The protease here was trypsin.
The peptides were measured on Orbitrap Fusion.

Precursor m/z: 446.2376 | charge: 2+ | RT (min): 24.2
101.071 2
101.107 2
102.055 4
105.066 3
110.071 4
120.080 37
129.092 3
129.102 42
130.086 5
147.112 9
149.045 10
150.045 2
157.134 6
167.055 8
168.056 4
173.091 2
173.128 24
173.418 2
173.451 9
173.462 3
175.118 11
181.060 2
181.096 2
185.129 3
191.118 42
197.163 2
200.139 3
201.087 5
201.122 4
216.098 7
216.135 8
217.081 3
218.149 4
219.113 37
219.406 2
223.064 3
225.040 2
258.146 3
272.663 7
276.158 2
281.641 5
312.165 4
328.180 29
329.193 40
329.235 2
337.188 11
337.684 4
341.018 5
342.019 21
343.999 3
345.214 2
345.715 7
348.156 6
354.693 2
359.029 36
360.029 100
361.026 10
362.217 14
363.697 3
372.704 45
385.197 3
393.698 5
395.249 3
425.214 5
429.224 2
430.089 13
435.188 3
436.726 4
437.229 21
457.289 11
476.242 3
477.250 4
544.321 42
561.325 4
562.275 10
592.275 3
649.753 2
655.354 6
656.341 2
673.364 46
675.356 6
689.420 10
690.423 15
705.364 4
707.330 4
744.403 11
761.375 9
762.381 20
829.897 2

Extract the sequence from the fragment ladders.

Precursor at m/z 446.2376 and 2+, hence neutral mass 890.461 Da.

y series (read from the C-terminus; start 19.018, water plus a proton):
y1 175.118: +156.100 = R
y3 329.193: +154.075 = a gap, perhaps G + P
y4 457.289: +128.096 = K
y5 544.321: +87.032 = S
y6 673.364: +129.043 = E
y7 744.403: +71.039 = A
From the last y ion up to MH+: 147.06 = F

From the N-terminus, the b series, with one proton (1.007) as its origin:
b2 219.113: +218.106 = a gap, perhaps A + F
b3 348.156: +129.043 = E
b4 435.188: +87.032 = S

Together the steps give FAESK<gap 154.075>R, with each open stretch written as its mass.

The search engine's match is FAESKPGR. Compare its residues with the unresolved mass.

154.075: PG, 154.074 by calculation
Calculated mass 890.461 Da; observed 890.461 Da.

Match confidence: very high
Peak assignments: y1 +R = 175.118; y3 +PG = 329.193; y4 +K = 457.289; y5 +S = 544.321; y5(2+) = 272.663; y6 +E = 673.364; y6(2+) = 337.188; y7 +A = 744.403; y7(2+) = 372.704; b2 +FA = 219.113; b3 +E = 348.156; b4 +S = 435.188; y3-17 = 312.165; y6-18 = 655.354; y6-17 = 656.341; y6-18(2+) = 328.180; y7-18(2+) = 363.697; a2 = 191.118; parent-18(2+) = 437.229; internal AE-28 = 173.091; internal AE = 201.087; internal SK = 216.135; internal ES = 217.081; imm K = 101.107; imm E = 102.055; imm F = 120.080